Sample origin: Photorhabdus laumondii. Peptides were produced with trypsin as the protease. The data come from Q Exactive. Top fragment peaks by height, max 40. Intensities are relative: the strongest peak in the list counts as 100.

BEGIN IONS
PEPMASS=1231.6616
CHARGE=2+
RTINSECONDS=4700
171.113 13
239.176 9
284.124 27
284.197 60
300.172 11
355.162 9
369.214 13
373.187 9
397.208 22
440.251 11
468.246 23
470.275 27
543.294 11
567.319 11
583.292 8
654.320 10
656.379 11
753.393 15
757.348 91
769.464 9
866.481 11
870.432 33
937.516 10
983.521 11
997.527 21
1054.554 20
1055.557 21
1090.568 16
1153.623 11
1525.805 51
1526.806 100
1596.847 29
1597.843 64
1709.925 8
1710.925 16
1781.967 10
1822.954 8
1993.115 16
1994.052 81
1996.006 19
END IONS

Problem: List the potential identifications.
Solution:
1. GIIWPDAIAPFQVAILPMNMHK (confidence 0.99)

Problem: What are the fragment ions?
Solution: {"171.113": "b2", "284.124": "internal-PDA", "284.197": "b3", "300.172": "internal-IW", "373.187": "internal-PFQ", "397.208": "y3-H2O", "468.246": "internal-PDAIA", "470.275": "b4", "543.294": "internal-PFQVA", "656.379": "internal-PFQVAI", "753.393": "b7", "757.348": "y6", "866.481": "b8", "870.432": "y7", "937.516": "b9", "983.521": "y8", "1054.554": "y9", "1055.557": "y9 isotope", "1153.623": "y10", "1525.805": "y13", "1596.847": "y14", "1709.925": "y15", "1710.925": "y15 isotope"}

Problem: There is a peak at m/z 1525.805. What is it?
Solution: m/z 1525.805: y13, the last 13 residues (PFQVAILPMNMHK), charge 1+.

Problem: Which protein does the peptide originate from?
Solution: Proline--tRNA ligase (proS, Q7N8M7), residues 464 to 485.

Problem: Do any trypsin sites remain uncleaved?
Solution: Zero.